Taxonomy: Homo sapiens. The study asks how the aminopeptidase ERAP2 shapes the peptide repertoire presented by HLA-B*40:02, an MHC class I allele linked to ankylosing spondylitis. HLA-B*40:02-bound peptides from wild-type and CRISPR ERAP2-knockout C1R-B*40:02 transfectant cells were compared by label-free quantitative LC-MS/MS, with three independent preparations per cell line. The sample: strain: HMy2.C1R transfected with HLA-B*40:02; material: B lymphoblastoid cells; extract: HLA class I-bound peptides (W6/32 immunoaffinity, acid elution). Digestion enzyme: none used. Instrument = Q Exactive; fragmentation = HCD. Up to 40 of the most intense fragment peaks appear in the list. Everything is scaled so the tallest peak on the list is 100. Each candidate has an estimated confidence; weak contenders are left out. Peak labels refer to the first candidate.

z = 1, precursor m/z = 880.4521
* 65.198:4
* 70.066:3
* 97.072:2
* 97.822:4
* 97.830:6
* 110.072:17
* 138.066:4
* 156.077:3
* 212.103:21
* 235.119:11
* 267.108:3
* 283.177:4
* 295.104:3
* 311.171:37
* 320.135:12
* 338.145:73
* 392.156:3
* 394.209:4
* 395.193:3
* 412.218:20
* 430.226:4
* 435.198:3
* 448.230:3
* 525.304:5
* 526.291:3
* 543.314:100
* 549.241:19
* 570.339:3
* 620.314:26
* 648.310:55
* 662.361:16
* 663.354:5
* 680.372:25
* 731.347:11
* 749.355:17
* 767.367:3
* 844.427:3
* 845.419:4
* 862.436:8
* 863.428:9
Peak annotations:
543.314 → y5+
680.372 → y6+
338.145 → b3+
435.198 → b4+
549.241 → b5+
648.310 → b6+
749.355 → b7+
525.304 → y5-H2O+
526.291 → y5-NH3+
662.361 → y6-H2O+
731.347 → b7-H2O+
620.314 → a6+
862.436 → p-H2O+
863.428 → p-NH3+
212.103 → internal-PN
235.119 → internal-HP
267.108 → internal-EH
311.171 → internal-PNV
412.218 → internal-PNVT
448.230 → internal-HPNV
70.066 → immonium P
110.072 → immonium H
Proposed peptide: AEHPNVTL
ID confidence: 0.99
Formula: C38H61N11O13 | Monoisotopic mass: 879.4450 Da | Precursor mass error: -0.2 ppm | Backbone bonds with an ion: 6 of 7 | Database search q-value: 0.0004